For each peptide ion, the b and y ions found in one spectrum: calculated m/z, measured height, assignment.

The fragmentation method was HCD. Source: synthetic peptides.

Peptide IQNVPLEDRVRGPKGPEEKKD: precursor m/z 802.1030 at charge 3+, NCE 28
242.150=45 b2
262.140=36 y2
356.193=36 b3
390.235=9 y3
455.261=18 b4
748.421=18 y13^2
943.516=18 b17^2
975.524=100 y17^2
1008.037=36 b18^2
1025.058=27 y18^2
1072.085=82 b19^2
1082.079=91 y19^2

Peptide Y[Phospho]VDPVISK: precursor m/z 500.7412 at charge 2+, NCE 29
147.113=8 y1
234.145=38 y2
272.179=2 y5^2
343.105=27 b2
347.229=24 y3
446.297=5 y4
458.132=10 b3
543.350=96 y5
555.185=3 b4
654.253=5 b5
658.377=100 y6
757.445=9 y7
854.370=2 b7

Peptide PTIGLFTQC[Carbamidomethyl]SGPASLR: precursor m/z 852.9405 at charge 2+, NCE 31
175.119=40 y1
199.108=66 b2
312.192=26 b3
369.213=46 b4
375.235=14 y3
482.297=19 b5
543.325=10 y5
600.346=24 y6
629.366=8 b6
687.378=35 y7
847.409=56 y8
975.468=50 y9
1018.503=8 b9
1076.515=85 y10
1223.584=100 y11
1336.668=18 y12
1393.689=74 y13
1506.773=16 y14
1607.821=14 y15

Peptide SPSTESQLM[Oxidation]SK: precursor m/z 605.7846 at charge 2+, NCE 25
147.113=5 y1
185.092=64 b2
234.145=27 y2
272.124=18 b3
373.172=14 b4
381.180=23 y3
494.264=18 y4
502.214=23 b5
513.742=23 y9^2
562.269=100 y10^2
589.246=5 b6
622.323=14 y5
709.355=55 y6
830.389=5 b8
838.398=36 y7
939.445=27 y8
977.424=5 b9
1026.477=45 y9

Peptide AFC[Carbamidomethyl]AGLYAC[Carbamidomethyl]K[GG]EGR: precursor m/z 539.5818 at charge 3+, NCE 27
175.119=13 y1
219.113=35 b2
232.140=21 y2
361.183=27 y3
379.143=22 b3
382.179=15 y5^2
417.698=16 y6^2
499.230=43 y7^2
555.772=12 y8^2
584.282=41 y9^2
603.321=28 y4
619.801=52 y10^2
620.286=29 b6
699.816=82 y11^2
763.352=62 y5
773.350=9 y12^2
783.349=5 b7
834.389=100 y6
997.452=75 y7
1110.536=11 y8
1167.557=22 y9

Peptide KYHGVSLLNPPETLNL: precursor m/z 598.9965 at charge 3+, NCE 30
132.102=66 y1
246.145=60 y2
292.166=4 b2
336.677=2 b6^2
359.229=2 y3
393.219=15 b7^2
429.224=7 b3
449.761=28 b8^2
506.782=52 b9^2
555.309=23 b10^2
585.314=14 b5
603.835=9 b11^2
668.356=37 b12^2
672.346=6 b6
686.372=5 y6
718.880=81 b13^2
752.412=4 y14^2
775.422=43 b14^2
783.425=28 y7
785.430=25 b7
832.444=20 b15^2
833.944=5 y15^2
897.468=3 y8
898.515=30 b8
1012.557=100 b9
1109.610=7 b10

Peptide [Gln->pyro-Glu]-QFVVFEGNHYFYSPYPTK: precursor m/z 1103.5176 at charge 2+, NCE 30
147.113=22 y1
248.160=8 y2
345.213=100 y3
358.176=49 b3
457.245=50 b4
604.313=12 b5
605.329=27 y5
692.361=21 y6
737.344=18 y12^2
801.865=14 y13^2
855.425=21 y7
875.399=12 y14^2
924.933=23 y15^2
974.467=11 y16^2
1002.493=24 y8
1041.479=23 b9
1165.556=31 y9
1204.542=17 b10
1473.680=25 y12
1514.674=15 b12
1602.722=17 y13
1749.791=20 y14
1861.822=17 b15

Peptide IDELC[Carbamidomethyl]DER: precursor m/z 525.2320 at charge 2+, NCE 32
175.119=10 y1
229.118=43 b2
290.113=4 y4^2
304.162=38 y2
346.655=1 y5^2
358.161=25 b3
419.188=12 y3
471.245=2 b4
579.219=50 y4
692.303=38 y5
821.346=62 y6
936.373=100 y7

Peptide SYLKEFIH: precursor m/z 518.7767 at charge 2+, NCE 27
156.077=100 y1
251.103=60 b2
269.161=11 y2
337.187=8 y5^2
364.187=9 b3
393.729=38 y6^2
416.229=9 y3
475.261=17 y7^2
545.272=30 y4
621.324=10 b5
673.367=57 y5
768.393=18 b6
786.451=66 y6
881.477=24 b7

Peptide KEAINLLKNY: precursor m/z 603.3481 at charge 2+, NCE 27
182.081=19 y1
258.145=14 b2
296.124=68 y2
329.182=8 b3
424.219=50 y3
442.266=20 b4
455.790=5 b8^2
512.811=69 b9^2
537.303=21 y4
556.309=11 b5
650.387=10 y5
669.393=45 b6
764.430=25 y6
782.477=100 b7
877.514=11 y7
910.572=75 b8
948.551=31 y8
1024.615=3 b9
1077.594=27 y9

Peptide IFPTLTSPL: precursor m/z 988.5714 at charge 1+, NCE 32
229.155=100 y2
261.160=39 b2
316.187=43 y3
358.213=4 b3
417.234=4 y4
459.260=41 b4
530.318=7 y5
572.344=25 b5
673.392=22 b6
728.419=85 y7
760.424=17 b7
857.477=4 b8
875.487=11 y8

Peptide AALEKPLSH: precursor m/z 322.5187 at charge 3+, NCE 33
143.081=13 b2
156.077=100 y1
227.126=3 y4^2
243.109=82 y2
291.174=2 y5^2
356.193=15 y3
412.237=2 y7^2
453.246=69 y4
581.341=14 y5
710.383=5 y6